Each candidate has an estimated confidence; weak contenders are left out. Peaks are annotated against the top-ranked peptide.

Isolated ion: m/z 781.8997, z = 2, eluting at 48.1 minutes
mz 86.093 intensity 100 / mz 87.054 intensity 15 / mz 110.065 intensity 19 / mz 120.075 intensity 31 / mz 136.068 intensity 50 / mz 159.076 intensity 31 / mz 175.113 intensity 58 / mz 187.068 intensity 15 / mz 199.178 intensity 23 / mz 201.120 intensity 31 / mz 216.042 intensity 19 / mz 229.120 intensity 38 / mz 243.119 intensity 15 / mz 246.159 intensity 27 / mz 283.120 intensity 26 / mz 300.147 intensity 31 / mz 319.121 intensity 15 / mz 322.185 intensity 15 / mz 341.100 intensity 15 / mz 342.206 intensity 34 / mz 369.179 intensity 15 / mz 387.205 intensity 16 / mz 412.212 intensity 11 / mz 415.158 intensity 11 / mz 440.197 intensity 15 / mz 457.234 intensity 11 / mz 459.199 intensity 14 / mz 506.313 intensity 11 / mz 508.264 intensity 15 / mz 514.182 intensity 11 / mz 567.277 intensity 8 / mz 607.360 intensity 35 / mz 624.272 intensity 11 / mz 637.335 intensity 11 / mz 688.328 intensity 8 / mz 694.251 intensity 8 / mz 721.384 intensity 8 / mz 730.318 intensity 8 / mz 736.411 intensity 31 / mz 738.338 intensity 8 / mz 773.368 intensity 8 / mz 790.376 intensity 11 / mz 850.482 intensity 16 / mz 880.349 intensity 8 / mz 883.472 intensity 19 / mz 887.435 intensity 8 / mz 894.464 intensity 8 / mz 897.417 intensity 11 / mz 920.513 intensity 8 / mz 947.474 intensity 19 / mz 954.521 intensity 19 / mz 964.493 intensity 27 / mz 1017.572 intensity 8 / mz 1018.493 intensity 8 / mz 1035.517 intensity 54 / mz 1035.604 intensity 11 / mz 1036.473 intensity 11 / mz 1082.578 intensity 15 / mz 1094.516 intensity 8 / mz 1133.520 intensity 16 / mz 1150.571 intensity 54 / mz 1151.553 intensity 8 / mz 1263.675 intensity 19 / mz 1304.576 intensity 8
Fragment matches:
y1 +R: 175.11
y2 +A: 246.16
y4 +FL: 506.31
y5 +T: 607.36
y6 +E: 736.41
y7 +N: 850.48
y8 +N: 964.49
y9 +A: 1035.52
y10 +D: 1150.57
y11 +L: 1263.68
b2 +AD: 187.07
b3 +L: 300.15
y3-NH3: 342.21
y8-NH3: 947.47
y9-NH3: 1018.49
y10-NH3: 1133.52
y10-NH3^2: 567.28
a2: 159.08
parent-NH3^2: 773.37
internal-DANN: 415.16
internal-DLLD: 457.23
immonium N: 87.05
Suggested sequence: ADLLDANNETFLAR (99%)
Modified residues: none
Elemental formula: C67H107N19O24
Theoretical neutral mass: 1561.7736 Da
Precursor mass error: +7.2 ppm
Intensity explained: 43%
Backbone bonds with an ion: 11 of 13
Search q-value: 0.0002

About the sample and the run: Phosphopeptide enrichment by HAMMOC (hydroxy acid-modified metal oxide chromatography) followed by LC-MS/MS; some runs analyse a precipitate fraction. The peptides come from proteins digested with trypsin.